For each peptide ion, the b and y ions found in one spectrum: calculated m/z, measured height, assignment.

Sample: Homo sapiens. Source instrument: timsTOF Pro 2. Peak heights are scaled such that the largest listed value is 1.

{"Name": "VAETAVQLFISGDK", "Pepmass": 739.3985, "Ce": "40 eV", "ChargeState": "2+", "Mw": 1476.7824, "productMz": [300.155,319.161,401.203,406.193,472.240,519.277,571.309,666.346,699.367,779.430,812.451,907.488,959.520,1006.557,1072.604,1077.594,1178.642,1307.684,1378.721], "RelativeIntensity": [0.333,0.475,0.365,0.493,0.448,0.749,0.297,0.881,0.279,0.982,0.210,1.000,0.338,0.594,0.219,0.311,0.534,0.269,0.288], "ann": ["b(3)","y(3)","b(4)","y(4)","b(5)","y(5)","b(6)","y(6)","b(7)","y(7)","b(8)","y(8)","b(9)","y(9)","b(10)","y(10)","y(11)","y(12)","y(13)"]}

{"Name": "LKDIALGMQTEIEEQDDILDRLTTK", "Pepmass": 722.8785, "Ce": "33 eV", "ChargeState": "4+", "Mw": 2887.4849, "productMz": [356.224,357.213,421.744,462.292,470.297,541.334,654.419,659.354,711.440,723.875,788.397,842.480,844.939,909.460,959.588,959.984,965.459,970.539,1024.013,1089.533,1200.629], "RelativeIntensity": [0.580,0.527,0.657,0.367,0.231,0.539,0.402,0.266,0.550,0.988,0.450,0.562,1.000,0.373,0.290,0.586,0.361,0.213,0.355,0.337,0.432], "ann": ["b(7) 2+","b(3)","b(8) 2+","y(4)","b(4)","b(5)","b(6)","y(11) 2+","b(7)","y(12) 2+","y(13) 2+","b(8)","y(14) 2+","y(15) 2+","y(8)","y(16) 2+","b(17) 2+","b(9)","y(17) 2+","y(18) 2+","b(11)"]}

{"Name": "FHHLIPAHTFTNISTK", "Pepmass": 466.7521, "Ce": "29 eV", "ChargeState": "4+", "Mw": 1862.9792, "productMz": [248.160,285.135,335.193,408.729,422.194,448.277,524.775,535.278,562.320,648.362,663.367,665.362,765.404,810.436,816.452,911.483,953.510,1119.579], "RelativeIntensity": [0.755,0.748,0.655,0.065,1.000,0.065,0.633,0.568,0.626,0.525,0.979,0.561,0.259,0.547,0.460,0.417,0.309,0.547], "ann": ["y(2)","b(2)","y(3)","b(7) 2+","b(3)","y(4)","y(9) 2+","b(4)","y(5)","b(5)","y(6)","y(12) 2+","b(13) 2+","y(7)","b(7)","y(8)","b(8)","y(10)"]}

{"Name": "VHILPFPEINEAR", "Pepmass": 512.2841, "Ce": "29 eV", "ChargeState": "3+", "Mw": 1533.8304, "productMz": [375.199,463.303,489.242,560.355,593.317,602.326,645.348,718.388,731.368,828.421,933.519,1046.603,1185.626], "RelativeIntensity": [0.982,0.973,0.818,0.591,0.491,0.818,0.918,0.400,1.000,0.864,0.482,0.391,0.436], "ann": ["y(3)","b(4)","y(4)","b(5)","y(10) 2+","y(5)","b(11) 2+","y(12) 2+","y(6)","y(7)","b(8)","b(9)","y(10)"]}

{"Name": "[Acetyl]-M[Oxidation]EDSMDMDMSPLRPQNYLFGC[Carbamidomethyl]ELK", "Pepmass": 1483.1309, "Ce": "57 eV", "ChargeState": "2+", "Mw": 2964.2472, "productMz": [434.123,521.155,606.292,652.195,753.360,1013.290,1271.609,1368.662], "RelativeIntensity": [1.000,0.367,0.877,0.888,0.531,0.439,0.092,0.092], "ann": ["b(3)","b(4)","y(5)","b(5)","y(6)","b(8)","y(10)","y(11)"]}

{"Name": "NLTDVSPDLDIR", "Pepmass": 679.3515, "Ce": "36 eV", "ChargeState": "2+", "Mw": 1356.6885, "productMz": [228.134,288.203,329.182,403.230,444.209,516.314,543.277,630.309,631.341,727.362,728.394,815.426,914.494,1029.521,1070.500,1130.569,1243.653], "RelativeIntensity": [0.404,0.298,0.458,0.537,0.383,0.410,0.516,0.415,0.314,0.330,0.835,0.989,0.436,0.697,0.165,1.000,0.314], "ann": ["b(2)","y(2)","b(3)","y(3)","b(4)","y(4)","b(5)","b(6)","y(5)","b(7)","y(6)","y(7)","y(8)","y(9)","b(10)","y(10)","y(11)"]}

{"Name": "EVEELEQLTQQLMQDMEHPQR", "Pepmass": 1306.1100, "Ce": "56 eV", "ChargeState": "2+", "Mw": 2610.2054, "productMz": [400.230,487.203,537.289,666.332,729.330,797.372,857.389,1327.638,1412.641], "RelativeIntensity": [0.802,0.594,0.782,0.673,0.951,0.515,1.000,0.436,0.396], "ann": ["y(3)","b(4)","y(4)","y(5)","b(6)","y(6)","b(7)","b(11)","y(11)"]}